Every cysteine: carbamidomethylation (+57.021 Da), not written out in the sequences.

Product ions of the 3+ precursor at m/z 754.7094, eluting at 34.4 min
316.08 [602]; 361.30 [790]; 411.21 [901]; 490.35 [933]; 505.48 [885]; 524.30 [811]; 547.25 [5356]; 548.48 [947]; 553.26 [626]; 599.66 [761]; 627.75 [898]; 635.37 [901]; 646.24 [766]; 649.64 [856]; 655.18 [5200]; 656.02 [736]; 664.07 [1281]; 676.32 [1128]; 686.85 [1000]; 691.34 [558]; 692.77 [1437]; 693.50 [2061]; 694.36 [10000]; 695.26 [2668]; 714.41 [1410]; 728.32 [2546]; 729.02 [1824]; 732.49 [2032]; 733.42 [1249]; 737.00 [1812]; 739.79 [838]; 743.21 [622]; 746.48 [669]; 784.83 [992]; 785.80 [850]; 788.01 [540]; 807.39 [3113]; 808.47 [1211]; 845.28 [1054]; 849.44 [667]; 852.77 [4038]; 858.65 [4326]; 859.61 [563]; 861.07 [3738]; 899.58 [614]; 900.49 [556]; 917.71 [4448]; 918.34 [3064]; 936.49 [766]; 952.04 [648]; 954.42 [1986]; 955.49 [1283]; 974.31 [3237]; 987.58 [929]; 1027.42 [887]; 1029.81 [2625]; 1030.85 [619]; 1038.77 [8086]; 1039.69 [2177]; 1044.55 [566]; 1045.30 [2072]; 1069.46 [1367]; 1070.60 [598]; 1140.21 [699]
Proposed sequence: SVELLQEHEKDFLFGEADR (99%)
Elemental formula: C100H152N26O34
Calculated mass: 2261.0964 Da
Explained intensity: 63%
Cleavages seen: 14 of 18
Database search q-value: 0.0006
Protein: RuvB-like helicase (Tb04.29M18.640, Q583J3)
Protein's organism: Trypanosoma brucei
Peak labels: 361.30 = y3; 490.35 = y4; 547.25 = y5; 694.36 = y6; 807.39 = y7; 954.42 = y8; 1069.46 = y9; 664.07 = y11²⁺; 732.49 = y12²⁺; 861.07 = y14²⁺; 917.71 = y15²⁺; 974.31 = y16²⁺; 1038.77 = y17²⁺; 692.77 = y17³⁺; 316.08 = b3; 655.18 = b11²⁺; 728.32 = b12²⁺; 784.83 = b13²⁺; 858.65 = b14²⁺; 1044.55 = b18²⁺; 676.32 = y6-H2O; 788.01 = y13-H2O²⁺; 411.21 = b4-H2O; 849.44 = b14-H2O²⁺; 524.30 = b5-H2O or b9-H2O²⁺; 695.26 = y6 iso1; 808.47 = y7 iso1; 955.49 = y8 iso1; 1070.60 = y9 iso1

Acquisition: This one is from Trypanosoma brucei. The digesting enzyme was trypsin. Run on LTQ Orbitrap, fragmented with CID. Expect fragment mass errors of up to 0.5 m/z.